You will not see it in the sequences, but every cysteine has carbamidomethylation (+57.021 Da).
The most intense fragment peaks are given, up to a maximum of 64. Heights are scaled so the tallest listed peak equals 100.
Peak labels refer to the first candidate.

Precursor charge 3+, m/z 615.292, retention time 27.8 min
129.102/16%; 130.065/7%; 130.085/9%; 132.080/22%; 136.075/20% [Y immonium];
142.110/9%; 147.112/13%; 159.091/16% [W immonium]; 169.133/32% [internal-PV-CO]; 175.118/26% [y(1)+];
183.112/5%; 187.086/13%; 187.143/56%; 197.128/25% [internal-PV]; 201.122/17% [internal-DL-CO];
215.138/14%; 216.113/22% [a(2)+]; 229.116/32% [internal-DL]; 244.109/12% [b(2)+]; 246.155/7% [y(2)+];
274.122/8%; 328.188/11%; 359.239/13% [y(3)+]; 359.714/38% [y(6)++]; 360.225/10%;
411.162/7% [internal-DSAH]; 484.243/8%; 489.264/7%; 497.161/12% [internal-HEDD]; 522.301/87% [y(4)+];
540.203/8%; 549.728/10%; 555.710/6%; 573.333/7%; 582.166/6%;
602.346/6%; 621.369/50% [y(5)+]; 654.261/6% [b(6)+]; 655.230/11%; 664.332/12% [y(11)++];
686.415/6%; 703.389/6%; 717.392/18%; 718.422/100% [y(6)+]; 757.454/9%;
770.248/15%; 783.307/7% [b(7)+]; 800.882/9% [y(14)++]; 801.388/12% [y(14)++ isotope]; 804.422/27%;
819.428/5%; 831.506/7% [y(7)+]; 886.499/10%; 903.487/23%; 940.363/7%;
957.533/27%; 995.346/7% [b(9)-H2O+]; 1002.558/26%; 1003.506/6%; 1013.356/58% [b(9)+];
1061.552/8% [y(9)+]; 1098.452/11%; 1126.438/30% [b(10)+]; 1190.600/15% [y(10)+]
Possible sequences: {"GWDSAHEDDLPVYLAR": "99%"}
Modified residues: none; Chemical formula: C82H118N22O27; Calculated mass: 1842.8537 Da; Bonds covered: 11 of 15; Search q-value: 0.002; Protein match: Dihydropyrimidinase like 3 (DPYSL3, A0A8I3PFJ6); Location: 7-22; Residues the ladder does not order: G1-W2, D3-A5

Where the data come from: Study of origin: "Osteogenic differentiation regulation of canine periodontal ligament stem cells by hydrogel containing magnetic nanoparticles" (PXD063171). Sample: Canis lupus lupus. The study tests whether an injectable silk fibroin hydrogel containing magnetic nanohydroxyapatite and/or osteogenic growth peptide promotes osteogenic differentiation of canine periodontal ligament stem cells. Proteomics of cells cultured with the different hydrogel formulations was used to identify the signalling pathways involved. Conditions of this sample: material: periodontal ligament stem cells. Proteins were proteolysed with trypsin. Instrument: Q Exactive.